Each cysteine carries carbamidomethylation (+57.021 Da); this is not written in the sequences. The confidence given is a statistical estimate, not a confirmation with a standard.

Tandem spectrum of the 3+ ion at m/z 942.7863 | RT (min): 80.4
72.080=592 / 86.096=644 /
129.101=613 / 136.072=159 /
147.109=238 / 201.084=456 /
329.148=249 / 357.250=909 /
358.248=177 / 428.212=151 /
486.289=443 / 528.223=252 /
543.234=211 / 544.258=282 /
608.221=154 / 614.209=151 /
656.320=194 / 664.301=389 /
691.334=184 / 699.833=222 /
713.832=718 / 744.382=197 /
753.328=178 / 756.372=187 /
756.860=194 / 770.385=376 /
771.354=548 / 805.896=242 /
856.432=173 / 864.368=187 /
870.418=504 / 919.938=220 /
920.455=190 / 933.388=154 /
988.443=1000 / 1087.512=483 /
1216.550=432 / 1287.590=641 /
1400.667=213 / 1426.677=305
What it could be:
1. AGAEVN[Deamidated]DIKSPDEVIAEVDEEEEPIK | good, 90%
Mods: deamidation on N6
Chemical formula: C120H192N28O50
Precursor mass error: +1.0 ppm
Intensity explained: 80%
Protein: Phosphoesterase (hflC, I3R2N0)
Protein positions: 348-373
Species: Haloferax mediterranei
Fragment matches: 988.443 y8; 357.250 y3; 713.832 b14^2; 86.096 immonium L/I; 1287.590 y11; 129.101 y1-H2O; 72.080 immonium V; 771.354 b8; 870.418 b17^2; 1087.512 y9; 201.084 int AE; 486.289 y4; 1216.550 y10; 664.301 b13^2; 770.385 b15^2; 1426.677 b14; 544.258 y9^2; 329.148 b4; 805.896 b16^2; 919.938 b18^2; 1400.667 y12; 543.234 b6; 744.382 y6; 753.328 b8-H2O; 428.212 b5

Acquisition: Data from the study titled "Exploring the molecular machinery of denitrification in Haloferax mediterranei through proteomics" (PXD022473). The material is from Haloferax mediterranei ATCC 33500. Sample conditions: strain: R-4 (ATCC 33500); material: membrane fraction (detergent micelles); genotype: wild type; treatment: anaerobic with 50 mM nitrate (denitrifying); time: 6 days anaerobic incubation; medium: 20% salt water with 0.5% yeast extract; extract: Triton X-100 solubilised membrane proteins; method: reversed-phase peptide LC, positive ESI QTOF, Auto MS/MS. The peptides result from digestion with trypsin. MS2 fragmentation method: CID.